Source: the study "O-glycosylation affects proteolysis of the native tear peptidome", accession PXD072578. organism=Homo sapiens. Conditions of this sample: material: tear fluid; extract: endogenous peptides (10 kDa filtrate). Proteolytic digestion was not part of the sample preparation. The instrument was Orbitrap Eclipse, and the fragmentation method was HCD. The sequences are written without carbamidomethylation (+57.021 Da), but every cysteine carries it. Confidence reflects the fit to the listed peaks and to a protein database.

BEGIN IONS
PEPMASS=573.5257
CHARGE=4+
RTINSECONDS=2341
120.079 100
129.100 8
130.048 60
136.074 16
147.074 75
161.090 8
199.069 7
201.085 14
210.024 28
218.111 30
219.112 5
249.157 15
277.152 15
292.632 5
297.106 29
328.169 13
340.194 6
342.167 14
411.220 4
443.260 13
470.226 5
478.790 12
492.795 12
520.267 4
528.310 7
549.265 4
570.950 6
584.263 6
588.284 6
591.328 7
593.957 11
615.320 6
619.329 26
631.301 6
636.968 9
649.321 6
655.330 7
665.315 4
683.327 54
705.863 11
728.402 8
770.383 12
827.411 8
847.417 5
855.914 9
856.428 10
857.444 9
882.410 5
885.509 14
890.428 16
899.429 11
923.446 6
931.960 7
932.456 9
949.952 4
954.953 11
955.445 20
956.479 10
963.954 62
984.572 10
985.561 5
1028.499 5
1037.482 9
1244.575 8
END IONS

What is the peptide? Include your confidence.
  KGM(+15.99)HGGVPGGKQFIENGSEFAQ, confident, 98%

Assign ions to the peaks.
120.079 (immonium F), 147.074 (y1+), 963.954 (b19++), 130.048 (y1-NH3+), 683.327 (b7+), 218.111 (y2+), 619.329 (b7-CH4SO+), 955.445 (b19-NH3++), 890.428 (b18-H2O++), 342.167 (b7++), 201.085 (y2-NH3+), 770.383 (b15++), 954.953 (b19-H2O++), 899.429 (b18++), 705.863 (b14++), 855.914 (b17++), 1037.482 (b20++), 827.411 (b16++), 655.330 (a7+), 340.194 (internal PGGK), 649.321 (b13++), 584.263 (b6+), 615.320 (internal PGGKQF), 570.950 (b17+++), 847.417 (b17-NH3++), 219.112 (internal FA), 292.632 (b6++), 665.315 (b7-H2O+)

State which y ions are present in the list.
y1 and y2.

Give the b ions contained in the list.
b6, b7, b13, b14, b15, b16, b17, b18, b19 and b20.